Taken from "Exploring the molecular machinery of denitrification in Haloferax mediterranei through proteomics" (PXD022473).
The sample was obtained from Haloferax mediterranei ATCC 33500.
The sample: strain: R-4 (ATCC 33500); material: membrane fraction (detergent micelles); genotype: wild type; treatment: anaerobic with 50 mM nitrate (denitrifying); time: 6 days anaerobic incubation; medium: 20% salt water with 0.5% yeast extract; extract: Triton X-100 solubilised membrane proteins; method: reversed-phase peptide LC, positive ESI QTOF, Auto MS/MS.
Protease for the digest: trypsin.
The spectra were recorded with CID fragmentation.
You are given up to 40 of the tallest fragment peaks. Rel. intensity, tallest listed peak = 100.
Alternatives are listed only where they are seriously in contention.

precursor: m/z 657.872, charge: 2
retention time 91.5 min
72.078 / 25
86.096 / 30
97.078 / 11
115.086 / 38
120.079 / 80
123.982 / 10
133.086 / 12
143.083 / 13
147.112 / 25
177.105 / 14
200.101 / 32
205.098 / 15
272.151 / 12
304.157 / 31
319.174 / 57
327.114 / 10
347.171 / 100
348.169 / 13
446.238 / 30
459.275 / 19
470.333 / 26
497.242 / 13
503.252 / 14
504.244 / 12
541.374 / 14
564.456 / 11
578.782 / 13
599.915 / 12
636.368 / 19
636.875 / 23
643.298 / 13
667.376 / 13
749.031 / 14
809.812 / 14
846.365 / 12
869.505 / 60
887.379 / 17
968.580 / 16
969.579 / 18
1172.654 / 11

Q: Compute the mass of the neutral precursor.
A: Mass (neutral) 1313.729 Da, computed as (m/z − 1.00728) × 2.

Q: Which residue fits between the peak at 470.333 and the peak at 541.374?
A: The match is alanine (A): gap 71.041, residue mass 71.037.

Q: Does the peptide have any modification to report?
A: Yes, as follows: carbamylation on the N-terminus.

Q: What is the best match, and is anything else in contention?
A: [Carbamyl]-VGFVGGVDAPLIK
Probability correct: 0.90

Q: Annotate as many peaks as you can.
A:
y1 147.112
y4 470.333
y5 541.374
y9 869.505
y10 968.580
y12 1172.654
b1 143.083
b2 200.101
b3 347.171
b4 446.238
b5 503.252
a1 115.086
a3 319.174
int. GF 205.098
imm. V 72.078
imm. L/I 86.096
imm. F 120.079
y10 13C 969.579

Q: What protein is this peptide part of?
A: ABC transporter (HFX_1477, I3R4M5), residues 196 to 208.

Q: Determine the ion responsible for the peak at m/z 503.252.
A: m/z 503.252 is identified as b5, representing the first 5 residues (VGFVG), charge 1+.

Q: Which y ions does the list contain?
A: y1, y4, y5, y9, y10 and y12.